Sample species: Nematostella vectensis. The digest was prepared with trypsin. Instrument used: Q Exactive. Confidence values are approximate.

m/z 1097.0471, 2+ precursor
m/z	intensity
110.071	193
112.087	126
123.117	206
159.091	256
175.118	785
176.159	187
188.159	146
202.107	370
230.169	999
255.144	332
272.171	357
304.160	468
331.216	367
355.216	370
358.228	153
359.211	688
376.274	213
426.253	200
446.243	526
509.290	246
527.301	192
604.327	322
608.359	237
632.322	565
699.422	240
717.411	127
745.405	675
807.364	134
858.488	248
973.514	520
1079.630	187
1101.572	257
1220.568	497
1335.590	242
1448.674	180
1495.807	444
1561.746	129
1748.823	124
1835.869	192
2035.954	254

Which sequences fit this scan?
(tmt)-ESWLIDQWVC(cam)LTEER - 0.99

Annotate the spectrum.
* 175.118 = y1 +R
* 304.160 = y2 +E
* 807.364 = y6
* 1220.568 = y9 +QWV
* 1335.590 = y10 +D
* 1448.674 = y11 +I
* 359.211 = b1 +(tmt)-E
* 446.243 = b2 +S
* 632.322 = b3 +W
* 745.405 = b4 +L
* 858.488 = b5 +I
* 973.514 = b6 +D
* 1101.572 = b7 +Q
* 331.216 = a1
* 604.327 = a3
* 717.411 = a4
* 112.087 = imm(R-NH3)
* 159.091 = imm(W)
* 230.169 = whole tag

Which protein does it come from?
Kinesin motor domain-containing protein (NEMVEDRAFT_v1g168976, A7SCK0), residues 1117 to 1131.

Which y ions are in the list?
y1, y2, y6, y9, y10 and y11.

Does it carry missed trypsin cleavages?
No, none.

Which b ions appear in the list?
b1, b2, b3, b4, b5, b6 and b7.